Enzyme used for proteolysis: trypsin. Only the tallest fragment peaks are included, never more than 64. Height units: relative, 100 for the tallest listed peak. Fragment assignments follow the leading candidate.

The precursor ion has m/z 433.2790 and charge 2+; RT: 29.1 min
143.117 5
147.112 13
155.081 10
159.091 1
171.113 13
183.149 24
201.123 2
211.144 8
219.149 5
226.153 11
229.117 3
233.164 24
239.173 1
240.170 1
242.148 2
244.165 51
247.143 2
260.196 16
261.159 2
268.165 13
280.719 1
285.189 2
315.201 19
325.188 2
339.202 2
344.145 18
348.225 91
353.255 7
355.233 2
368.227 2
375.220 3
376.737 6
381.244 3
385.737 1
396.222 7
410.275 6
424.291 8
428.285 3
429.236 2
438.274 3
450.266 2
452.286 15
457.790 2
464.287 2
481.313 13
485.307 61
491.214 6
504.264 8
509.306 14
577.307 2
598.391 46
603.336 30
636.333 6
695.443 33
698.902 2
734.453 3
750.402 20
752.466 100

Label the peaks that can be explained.
* 147.112 = y1 +K
* 244.165 = y2 +P
* 315.201 = y3 +A
* 428.285 = y4 +L
* 485.307 = y5 +G
* 598.391 = y6 +L
* 695.443 = y7 +P
* 348.225 = y7²⁺
* 752.466 = y8 +G
* 376.737 = y8²⁺
* 171.113 = b2 +IG
* 268.165 = b3 +P
* 381.244 = b4 +L
* 438.274 = b5 +G
* 226.153 = y2-H2O
* 410.275 = y4-H2O
* 368.227 = y8-NH3²⁺
* 143.117 = a2
* 240.170 = a3
* 353.255 = a4
* 155.081 = int. GP
* 183.149 = int. PL-CO
* 211.144 = int. PL
* 242.148 = int. GLA
* 325.188 = int. GPLG
* 339.202 = int. GLAP
* 355.233 = int. LGLA
* 452.286 = int. PLGLA

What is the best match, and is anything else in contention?
IGPLGLAPK
Est. probability: 99%
Other possibilities: none

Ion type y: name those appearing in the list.
y1, y2, y3, y4, y5, y6, y7 and y8.

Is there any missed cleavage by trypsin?
Count: 0.

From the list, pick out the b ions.
b2, b3, b4 and b5.